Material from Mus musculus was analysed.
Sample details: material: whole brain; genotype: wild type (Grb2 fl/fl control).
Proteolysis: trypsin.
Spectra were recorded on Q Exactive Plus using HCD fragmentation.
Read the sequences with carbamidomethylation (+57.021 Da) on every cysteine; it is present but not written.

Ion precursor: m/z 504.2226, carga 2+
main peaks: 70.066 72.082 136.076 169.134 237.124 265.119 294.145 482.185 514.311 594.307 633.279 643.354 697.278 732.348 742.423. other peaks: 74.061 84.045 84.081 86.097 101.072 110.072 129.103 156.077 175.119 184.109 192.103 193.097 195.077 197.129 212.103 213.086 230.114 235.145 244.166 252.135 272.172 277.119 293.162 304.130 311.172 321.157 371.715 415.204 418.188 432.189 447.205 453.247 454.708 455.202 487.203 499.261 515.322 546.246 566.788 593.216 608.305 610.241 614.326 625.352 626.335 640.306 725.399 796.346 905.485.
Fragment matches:
ion	m/z
y(1)	175.119
y(3)	482.185
y(4)	610.241
y(5)	697.278
y(6)	796.346
y(7)++	447.205
b(2)	212.103
b(3)	311.172
y(3)-CH4SO	418.188
y(4)-CH4SO	546.246
y(4)-NH3	593.216
y(5)-CH4SO	633.279
y(6)-CH4SO	732.348
y(7)-CH4SO++	415.204
b(2)-NH3	195.077
b(3)-H2O	293.162
b(3)-NH3	294.145
a(2)	184.109
imm. P	70.066
imm. V	72.082
imm. Q-NH3	84.045
imm. Q	101.072
Proposed sequence: NPVSQCM(+15.99)R
Conf.: near certain
Modified residues: oxidation on M7
Share of listed intensity explained: 41%
Bond coverage: 6 of 7
Measured neutral mass: 1006.431 Da
Residues the ladder does not order: C6-M7